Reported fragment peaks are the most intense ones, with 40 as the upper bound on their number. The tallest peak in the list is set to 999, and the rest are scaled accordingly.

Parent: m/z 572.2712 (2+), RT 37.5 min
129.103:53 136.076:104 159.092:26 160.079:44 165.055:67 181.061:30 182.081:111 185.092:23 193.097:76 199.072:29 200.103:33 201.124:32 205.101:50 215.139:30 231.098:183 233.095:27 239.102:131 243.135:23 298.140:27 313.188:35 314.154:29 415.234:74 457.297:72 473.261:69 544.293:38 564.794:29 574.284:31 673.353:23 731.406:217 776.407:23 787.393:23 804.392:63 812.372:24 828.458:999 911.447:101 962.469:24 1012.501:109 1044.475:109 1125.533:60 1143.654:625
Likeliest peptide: MTVKTNETGY (confidence 0.99)
Molecular formula: C48H78N12O18S; Calculated monoisotopic mass: 1142.5278 Da; Explained intensity: 20%; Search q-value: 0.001; Order taken from the database: K4-E7
Peak annotations: Y immonium = 136.076, y1 = 182.081, a2 = 205.101, b2 = 233.095, y2 = 239.102, b3-H2O = 314.154, b7 = 804.392, y7 = 812.372, y8 = 911.447, b9 = 962.469, y9 = 1012.501

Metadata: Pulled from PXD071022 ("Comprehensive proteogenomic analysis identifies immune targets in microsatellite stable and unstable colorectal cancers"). Sample: Homo sapiens. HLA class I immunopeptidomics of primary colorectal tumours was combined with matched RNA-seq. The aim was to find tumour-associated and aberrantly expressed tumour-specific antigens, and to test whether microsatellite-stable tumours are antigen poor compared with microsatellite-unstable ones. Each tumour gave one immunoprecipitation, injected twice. The sample: material: primary tumor tissue (colon); clinical group: colorectal adenocarcinoma; extract: HLA class I peptides (W6/32 immunoprecipitation). No protease was used to prepare these peptides. The spectra were recorded on Orbitrap Ascend.